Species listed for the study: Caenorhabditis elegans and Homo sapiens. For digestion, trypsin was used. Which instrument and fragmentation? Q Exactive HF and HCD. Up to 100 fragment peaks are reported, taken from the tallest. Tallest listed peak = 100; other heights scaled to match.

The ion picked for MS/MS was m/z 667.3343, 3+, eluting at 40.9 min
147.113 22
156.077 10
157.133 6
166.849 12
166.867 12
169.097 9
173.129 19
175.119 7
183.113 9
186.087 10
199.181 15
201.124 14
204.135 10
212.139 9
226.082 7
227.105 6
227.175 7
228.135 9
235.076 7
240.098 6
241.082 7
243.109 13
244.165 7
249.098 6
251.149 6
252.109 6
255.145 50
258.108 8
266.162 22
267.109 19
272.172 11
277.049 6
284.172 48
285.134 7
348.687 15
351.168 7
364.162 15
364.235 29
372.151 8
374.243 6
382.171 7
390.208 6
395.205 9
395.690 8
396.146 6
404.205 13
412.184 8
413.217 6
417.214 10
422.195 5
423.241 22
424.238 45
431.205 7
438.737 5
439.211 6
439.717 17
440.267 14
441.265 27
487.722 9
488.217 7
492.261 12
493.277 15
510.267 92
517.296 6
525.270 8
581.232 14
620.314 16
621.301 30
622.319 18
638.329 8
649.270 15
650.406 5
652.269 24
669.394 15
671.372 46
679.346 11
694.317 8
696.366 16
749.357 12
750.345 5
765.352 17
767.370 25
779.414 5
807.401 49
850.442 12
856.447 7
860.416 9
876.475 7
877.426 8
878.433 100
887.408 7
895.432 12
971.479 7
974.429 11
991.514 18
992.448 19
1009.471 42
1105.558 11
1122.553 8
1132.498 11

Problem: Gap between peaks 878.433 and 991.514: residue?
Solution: The gap comes to 113.081. The residue that fits is leucine or isoleucine (L/I), residue mass 113.084.

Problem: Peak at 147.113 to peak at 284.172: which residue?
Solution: The step is 137.059; histidine (H) has residue mass 137.059 and matches it.

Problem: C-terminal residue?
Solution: It is lysine (K).

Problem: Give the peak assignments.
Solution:
y1	147.113
internal GQ	186.087
a2	199.181
internal PE	227.105
b2	227.175
internal LN	228.135
internal QE-H2O	240.098
internal NQ	243.109
internal HE-H2O	249.098
internal LH	251.149
internal QE	258.108
y2-H2O	266.162
internal HE	267.109
y2	284.172
internal PEH	364.162
b3	364.235
internal NQE	372.151
y3-H2O	395.205
b7-NH3²⁺	395.690
b7²⁺	404.205
y3	413.217
b8-NH3²⁺	431.205
y7-H2O²⁺	439.211
b8²⁺	439.717
y4-H2O	492.261
b4	493.277
y4	510.267
y5-H2O	620.314
y5-NH3	621.301
b5	622.319
y5	638.329
b6	679.346
y6-H2O	749.357
y6-NH3	750.345
y6	767.370
b7	807.401
a8	850.442
b8-H2O	860.416
y7-H2O	877.426
b8	878.433
y15²⁺	887.408
y7	895.432
b9	991.514
y8-NH3	992.448
y8	1009.471
b10	1105.558
y9	1122.553

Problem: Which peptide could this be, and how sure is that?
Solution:
- LLHEEGQALNQEQPEHK (prob. 0.99)

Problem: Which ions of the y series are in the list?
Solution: y1, y2, y3, y4, y5, y6, y7, y8, y9 and y15.

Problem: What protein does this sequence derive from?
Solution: Spectrin beta chain (sma-1, G5EFW3, Caenorhabditis elegans), residues 2677 to 2693.

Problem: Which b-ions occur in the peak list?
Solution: b2, b3, b4, b5, b6, b7, b8, b9 and b10.

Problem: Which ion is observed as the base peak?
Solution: The ion b8 gives the peak at m/z 878.433; it corresponds to the first 8 residues (LLHEEGQA), charge 1+.